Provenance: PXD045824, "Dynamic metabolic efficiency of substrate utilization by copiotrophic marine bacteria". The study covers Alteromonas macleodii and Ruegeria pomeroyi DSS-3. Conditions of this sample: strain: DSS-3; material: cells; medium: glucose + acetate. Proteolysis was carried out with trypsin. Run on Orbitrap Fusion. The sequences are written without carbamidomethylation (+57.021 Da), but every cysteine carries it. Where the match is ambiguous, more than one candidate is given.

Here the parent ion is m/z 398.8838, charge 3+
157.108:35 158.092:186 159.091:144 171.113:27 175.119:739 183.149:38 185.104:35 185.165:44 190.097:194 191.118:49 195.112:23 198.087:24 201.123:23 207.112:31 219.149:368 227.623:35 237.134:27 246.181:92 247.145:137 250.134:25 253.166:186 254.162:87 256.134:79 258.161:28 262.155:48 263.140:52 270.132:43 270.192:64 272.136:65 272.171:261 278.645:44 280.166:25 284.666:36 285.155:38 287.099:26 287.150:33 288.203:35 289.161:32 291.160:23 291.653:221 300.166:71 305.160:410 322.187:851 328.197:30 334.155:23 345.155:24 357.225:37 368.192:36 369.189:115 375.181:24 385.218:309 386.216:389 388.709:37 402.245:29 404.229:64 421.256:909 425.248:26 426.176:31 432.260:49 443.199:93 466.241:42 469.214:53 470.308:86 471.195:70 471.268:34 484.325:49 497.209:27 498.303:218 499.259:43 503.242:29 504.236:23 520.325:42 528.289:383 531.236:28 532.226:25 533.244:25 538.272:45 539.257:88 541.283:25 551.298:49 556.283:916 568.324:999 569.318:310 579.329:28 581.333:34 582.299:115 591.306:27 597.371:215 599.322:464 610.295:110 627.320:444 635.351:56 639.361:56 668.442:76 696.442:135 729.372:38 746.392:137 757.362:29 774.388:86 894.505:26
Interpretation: IRDNGAFVFR
Match confidence: confident
Modifications: none; Intensity explained: 66%; Bond coverage: 9 of 9; Species: Ruegeria pomeroyi; Neutral mass: 1193.630 Da; Order not fixed by the main ion series: none
Peak assignments: 175.12 y1 | 322.19 y2 | 421.26 y3 | 568.32 y4 | 284.67 y4++ | 639.36 y5 | 541.28 y9++ | 270.19 b2 | 385.22 b3 | 499.26 b4 | 250.13 b4++ | 556.28 b5 | 278.65 b5++ | 627.32 b6 | 774.39 b7 | 157.11 y1-H2O | 158.09 y1-NH3 | 305.16 y2-NH3 | 404.23 y3-NH3 | 551.30 y4-NH3 | 253.17 b2-NH3 | 368.19 b3-NH3 | 538.27 b5-H2O | 539.26 b5-NH3 | 270.13 b5-NH3++ | 610.30 b6-NH3 | 757.36 b7-NH3 | 357.23 a3 | 471.27 a4 | 528.29 a5 | 599.32 a6 | 746.39 a7 | 219.15 internal-FV-CO | 247.15 internal-FV | 272.14 internal-RD | 287.10 internal-DNG | 443.20 internal-RDNG